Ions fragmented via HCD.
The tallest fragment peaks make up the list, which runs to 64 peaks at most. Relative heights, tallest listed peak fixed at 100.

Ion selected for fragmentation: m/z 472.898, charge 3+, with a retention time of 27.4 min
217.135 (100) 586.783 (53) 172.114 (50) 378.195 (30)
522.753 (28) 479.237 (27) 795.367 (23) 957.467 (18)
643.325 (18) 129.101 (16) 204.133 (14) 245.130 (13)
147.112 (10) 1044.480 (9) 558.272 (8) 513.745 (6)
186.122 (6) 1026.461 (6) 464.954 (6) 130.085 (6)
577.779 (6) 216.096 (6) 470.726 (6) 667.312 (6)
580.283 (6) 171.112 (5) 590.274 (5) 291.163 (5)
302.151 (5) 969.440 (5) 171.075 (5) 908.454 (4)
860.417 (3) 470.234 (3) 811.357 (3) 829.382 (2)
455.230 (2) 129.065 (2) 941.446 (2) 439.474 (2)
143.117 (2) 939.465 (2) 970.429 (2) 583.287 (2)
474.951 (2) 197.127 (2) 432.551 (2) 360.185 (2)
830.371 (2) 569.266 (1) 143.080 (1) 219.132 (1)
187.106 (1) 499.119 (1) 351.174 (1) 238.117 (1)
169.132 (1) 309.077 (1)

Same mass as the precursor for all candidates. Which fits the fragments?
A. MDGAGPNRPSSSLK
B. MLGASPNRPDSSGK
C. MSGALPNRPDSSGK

B, i.e. MLGASPNRPDSSGK. The counts of b and y ions that match are 2 for A, 14 for B and 9 for C.

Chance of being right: 99%
Peak annotations: y1 +K (147.112) | y2 +G (204.133) | y3 +S (291.163) | y4 +S (378.195) | y6 +PD (590.274) | y8 +NR (860.417) | y9 +P (957.467) | y9^2 (479.237) | y10^2 +S (522.753) | y11^2 +A (558.272) | y12^2 +G (586.783) | y13^2 +L (643.325) | b2 +ML (245.130) | b3 +G (302.151) | y1-H2O (129.101) | y1-NH3 (130.085) | y2-H2O (186.122) | y2-NH3 (187.106) | y4-H2O (360.185) | y9-H2O (939.465) | y9-H2O^2 (470.234) | y9-NH3^2 (470.726) | y10-H2O^2 (513.745) | y12-H2O^2 (577.779) | a2 (217.135) | int GA (129.065) | int LG-CO (143.117) | int LG (171.112) | int GAS (216.096) | int SPNR (455.230) | int PNRPD (580.283) | int PNRPDS (667.312)